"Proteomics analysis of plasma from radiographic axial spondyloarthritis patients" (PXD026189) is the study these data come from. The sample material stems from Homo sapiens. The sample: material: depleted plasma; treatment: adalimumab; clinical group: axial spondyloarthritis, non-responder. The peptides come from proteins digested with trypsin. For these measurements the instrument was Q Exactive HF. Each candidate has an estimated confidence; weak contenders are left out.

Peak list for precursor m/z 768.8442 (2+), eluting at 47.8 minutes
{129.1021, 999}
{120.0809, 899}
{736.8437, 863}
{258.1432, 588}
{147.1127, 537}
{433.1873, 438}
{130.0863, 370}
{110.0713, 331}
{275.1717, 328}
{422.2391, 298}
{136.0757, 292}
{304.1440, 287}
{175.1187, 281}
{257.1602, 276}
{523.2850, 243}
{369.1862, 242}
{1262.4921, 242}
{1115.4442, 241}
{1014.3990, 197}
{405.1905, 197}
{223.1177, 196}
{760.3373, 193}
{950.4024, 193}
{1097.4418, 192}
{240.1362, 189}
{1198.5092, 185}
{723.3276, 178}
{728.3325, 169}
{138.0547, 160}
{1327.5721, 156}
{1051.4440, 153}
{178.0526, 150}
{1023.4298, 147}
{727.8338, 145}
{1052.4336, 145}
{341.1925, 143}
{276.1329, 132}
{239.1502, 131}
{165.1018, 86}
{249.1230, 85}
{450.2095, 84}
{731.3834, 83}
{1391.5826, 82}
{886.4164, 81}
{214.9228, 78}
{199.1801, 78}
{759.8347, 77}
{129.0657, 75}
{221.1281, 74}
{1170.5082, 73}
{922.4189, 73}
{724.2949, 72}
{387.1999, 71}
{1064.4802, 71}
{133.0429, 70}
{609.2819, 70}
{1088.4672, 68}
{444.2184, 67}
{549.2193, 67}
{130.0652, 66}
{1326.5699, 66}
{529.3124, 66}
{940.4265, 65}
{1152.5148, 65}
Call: M(+15.99)REW(+31.99)FSETFQK (prob. 0.90)
PTMs: oxidation on M1 and dioxidation on W4; Formula: C68H97N17O22S; Error: +1.5 ppm; Intensity explained: 65%; Backbone bonds with an ion: 6 of 10; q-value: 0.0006; Organism: Homo sapiens
Matched peaks: 147.1127 is y1; 275.1717 is y2; 422.2391 is y3; 523.2850 is y4; 304.1440 is b2; 433.1873 is b3; 1014.3990 is b7; 1115.4442 is b8; 129.1021 is y1-H2O; 130.0863 is y1-NH3; 257.1602 is y2-H2O; 258.1432 is y2-NH3; 369.1862 is b3-CH4SO; 950.4024 is b7-CH4SO; 1051.4440 is b8-CH4SO; 1097.4418 is b8-H2O; 549.2193 is b8-H2O++; 1198.5092 is b9-CH4SO; 1326.5699 is b10-CH4SO; 405.1905 is a3; 736.8437 is parent-CH4SO++; 759.8347 is parent-H2O++; 760.3373 is parent-NH3++; 221.1281 is int(TF-CO); 249.1230 is int(TF); 276.1329 is int(FQ); 120.0809 is imm. F